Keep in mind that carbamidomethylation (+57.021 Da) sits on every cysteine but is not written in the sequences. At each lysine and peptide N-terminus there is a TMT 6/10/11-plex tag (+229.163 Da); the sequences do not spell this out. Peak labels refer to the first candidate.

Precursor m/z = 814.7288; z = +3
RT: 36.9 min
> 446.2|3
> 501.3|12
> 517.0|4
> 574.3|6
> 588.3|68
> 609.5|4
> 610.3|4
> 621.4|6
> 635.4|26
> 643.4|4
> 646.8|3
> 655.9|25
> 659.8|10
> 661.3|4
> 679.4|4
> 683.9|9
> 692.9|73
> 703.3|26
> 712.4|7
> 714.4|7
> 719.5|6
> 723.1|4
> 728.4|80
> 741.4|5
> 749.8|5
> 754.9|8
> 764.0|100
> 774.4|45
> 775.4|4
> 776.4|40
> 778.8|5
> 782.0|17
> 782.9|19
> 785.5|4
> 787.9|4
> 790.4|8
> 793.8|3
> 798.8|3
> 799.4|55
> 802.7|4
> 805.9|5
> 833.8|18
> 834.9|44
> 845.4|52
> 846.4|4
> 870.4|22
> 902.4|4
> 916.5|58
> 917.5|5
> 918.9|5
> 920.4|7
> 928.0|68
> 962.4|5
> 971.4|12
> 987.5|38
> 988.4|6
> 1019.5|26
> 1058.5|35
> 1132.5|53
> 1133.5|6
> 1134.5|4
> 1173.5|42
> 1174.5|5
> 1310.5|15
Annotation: b2 (446.2) | y5 (501.3) | b3 (574.3) | y6 (588.3) | b10²⁺ (635.4) | b4-H2O (643.4) | y14²⁺ (655.9) | b4 (661.3) | b11-H2O²⁺ (683.9) | b11²⁺ (692.9) | y7 (703.3) | y15²⁺ (712.4) | b12²⁺ (728.4) | b13-H2O²⁺ (754.9) | b13²⁺ (764.0) | y8 (774.4) | y8 isotope (775.4) | b5 (776.4) | b14-H2O²⁺ (790.4) | b14²⁺ (799.4) | y18²⁺ (833.8) | b15²⁺ (834.9) | y9 (845.4) | y9 isotope (846.4) | b16²⁺ (870.4) | b7-H2O (902.4) | y10 (916.5) | y10 isotope (917.5) | b7 (920.4) | b17²⁺ (928.0) | b18²⁺ (971.4) | y11 (987.5) | y11 isotope (988.4) | b8 (1019.5) | y12 (1058.5) | b9 (1132.5) | b9 isotope (1133.5) | y13 (1173.5) | y13 isotope (1174.5) | y14 (1310.5)
Best match: SEQSN(deam)GSVLHDAAAAADSPAGTR (confidence 98%)
Formula: C96[13C]4H161N30[15N]O40
Theoretical neutral mass: 2441.1622 Da
Precursor mass error: +1.0 ppm
Bond coverage: 16 of 22
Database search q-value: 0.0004
Stretches of unproven order: S1-E2, G6-S7, P19-R23

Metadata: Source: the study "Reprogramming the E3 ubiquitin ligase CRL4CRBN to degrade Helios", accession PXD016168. Origin (species): Homo sapiens. Recorded for this sample: run type: fraction series; strain: Jurkat; material: cells; health: T-cell acute lymphoblastic leukemia cell line; time: 4 hours; tmt channels: vehicle (DMSO) x3, ALV1 1 µM, ALV2 1 µM; fraction: 6. Proteins were cut into peptides with trypsin. Which instrument and fragmentation? Orbitrap Fusion Lumos and CID. Fragment masses are of low resolution, good to about 0.5 m/z.